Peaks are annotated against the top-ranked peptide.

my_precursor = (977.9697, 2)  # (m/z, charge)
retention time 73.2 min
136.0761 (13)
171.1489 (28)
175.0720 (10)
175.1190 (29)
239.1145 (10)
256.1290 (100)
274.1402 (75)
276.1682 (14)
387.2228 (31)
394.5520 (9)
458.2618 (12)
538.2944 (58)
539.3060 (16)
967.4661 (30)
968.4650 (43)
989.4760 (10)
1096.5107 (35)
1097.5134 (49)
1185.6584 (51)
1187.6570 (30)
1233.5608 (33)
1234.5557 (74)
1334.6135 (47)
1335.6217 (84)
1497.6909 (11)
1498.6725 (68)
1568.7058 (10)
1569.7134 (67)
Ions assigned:
175.1190,y1+ +R
276.1682,y2+ +T
538.2944,y4+ +YV
967.4661,y7+ +WQD
1096.5107,y8+ +E
1233.5608,y9+ +H
1334.6135,y10+ +T
1497.6909,y11+ +Y
1568.7058,y12+ +A
175.0720,b2+ +SS
274.1402,b3+ +V
387.2228,b4+ +L
458.2618,b5+ +A
256.1290,b3-H2O+
239.1145,internal TH
136.0761,Imm-Y
Proposed sequence: SSVLAYTHEWQDYVTR, 99%
Modifications: none | Molecular formula: C88H127N23O28 | Precursor mass error: +1.4 ppm | Cleavages seen: 11 of 15 | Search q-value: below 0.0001

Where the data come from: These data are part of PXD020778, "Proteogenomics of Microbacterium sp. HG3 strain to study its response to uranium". The material is from Microbacterium sp. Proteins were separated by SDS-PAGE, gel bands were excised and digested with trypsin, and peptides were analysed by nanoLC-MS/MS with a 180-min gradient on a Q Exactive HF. Experimental condition: strain: HG3. Proteins were proteolysed with trypsin. Instrument = Q Exactive HF.